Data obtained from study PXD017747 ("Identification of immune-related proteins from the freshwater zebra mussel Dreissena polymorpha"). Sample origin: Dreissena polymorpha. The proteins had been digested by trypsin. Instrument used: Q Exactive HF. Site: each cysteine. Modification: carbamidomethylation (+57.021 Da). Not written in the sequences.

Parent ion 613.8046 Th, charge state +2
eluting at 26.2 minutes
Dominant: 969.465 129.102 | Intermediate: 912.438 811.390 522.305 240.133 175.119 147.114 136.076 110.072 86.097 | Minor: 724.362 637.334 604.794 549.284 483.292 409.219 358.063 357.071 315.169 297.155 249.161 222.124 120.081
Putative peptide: EKGTSSDISFR
Match probability: 99%
Modifications: none; Formula: C51H83N15O20; Monoisotopic mass: 1225.5939 Da; Error: +0.6 ppm; Intensity explained: 56%; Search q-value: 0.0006; Protein match: Uncharacterized protein (DPMN_153806, A0A9D4FQK8); Position in protein: 360-370; Species: Dreissena polymorpha; Measured neutral mass: 1225.595 Da
Assignments:
175.119 → y1
409.219 → y3
522.305 → y4
637.334 → y5
724.362 → y6
811.390 → y7
912.438 → y8
969.465 → y9
549.284 → y10^2
315.169 → b3
240.133 → b2-H2O
297.155 → b3-H2O
604.794 → p-H2O^2
86.097 → immonium L/I
120.081 → immonium F